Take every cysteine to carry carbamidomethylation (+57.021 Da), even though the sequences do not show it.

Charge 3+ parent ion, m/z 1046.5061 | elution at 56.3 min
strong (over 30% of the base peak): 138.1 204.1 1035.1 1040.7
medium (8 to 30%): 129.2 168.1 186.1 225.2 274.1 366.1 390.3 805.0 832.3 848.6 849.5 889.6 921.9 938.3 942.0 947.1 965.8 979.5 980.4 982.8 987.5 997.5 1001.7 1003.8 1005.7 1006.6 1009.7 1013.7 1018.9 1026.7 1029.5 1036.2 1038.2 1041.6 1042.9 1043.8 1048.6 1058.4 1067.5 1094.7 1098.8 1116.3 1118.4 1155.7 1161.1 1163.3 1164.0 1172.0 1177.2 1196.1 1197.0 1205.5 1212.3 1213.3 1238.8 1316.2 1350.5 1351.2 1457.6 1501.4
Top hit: no reliable match

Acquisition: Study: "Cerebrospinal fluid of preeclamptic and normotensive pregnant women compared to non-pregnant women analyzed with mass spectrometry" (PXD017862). Biological source: Homo sapiens. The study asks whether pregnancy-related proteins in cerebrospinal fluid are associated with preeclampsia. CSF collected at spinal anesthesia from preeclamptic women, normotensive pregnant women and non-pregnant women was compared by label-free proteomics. Sample details: material: cerebrospinal fluid. The sample was digested using trypsin. Instrument: Orbitrap Fusion Lumos, HCD. Fragments were measured at unit resolution, so match them within 0.5 m/z.